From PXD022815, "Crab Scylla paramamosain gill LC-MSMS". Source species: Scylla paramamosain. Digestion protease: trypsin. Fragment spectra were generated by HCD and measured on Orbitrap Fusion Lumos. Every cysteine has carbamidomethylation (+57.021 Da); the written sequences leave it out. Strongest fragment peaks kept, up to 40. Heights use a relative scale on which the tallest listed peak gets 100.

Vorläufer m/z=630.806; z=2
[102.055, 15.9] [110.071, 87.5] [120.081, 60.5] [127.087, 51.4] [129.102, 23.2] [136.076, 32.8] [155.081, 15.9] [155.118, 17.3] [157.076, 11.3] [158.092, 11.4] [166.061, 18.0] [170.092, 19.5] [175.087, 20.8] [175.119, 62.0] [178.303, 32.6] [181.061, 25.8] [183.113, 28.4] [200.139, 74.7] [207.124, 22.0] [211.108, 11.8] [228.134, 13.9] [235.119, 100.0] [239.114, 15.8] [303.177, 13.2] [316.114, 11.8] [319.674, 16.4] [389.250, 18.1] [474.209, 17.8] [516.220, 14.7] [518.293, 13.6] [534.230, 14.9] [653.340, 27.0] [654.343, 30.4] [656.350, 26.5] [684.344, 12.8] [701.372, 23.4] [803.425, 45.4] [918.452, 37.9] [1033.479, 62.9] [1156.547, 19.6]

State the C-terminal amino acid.
R, that is, arginine.

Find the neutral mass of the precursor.
Using (m/z − 1.00728) × 2, the mass is 1259.597 Da.

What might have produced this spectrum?
NLDDGDLETLR (confidence 0.99)

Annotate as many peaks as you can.
102.055: immonium E, 158.092: y1-NH3+, 175.119: y1+, 200.139: a2+, 211.108: b2-NH3+, 228.134: b2+, 389.250: y3+, 518.293: y4+, 803.425: y7+, 918.452: y8+, 1033.479: y9+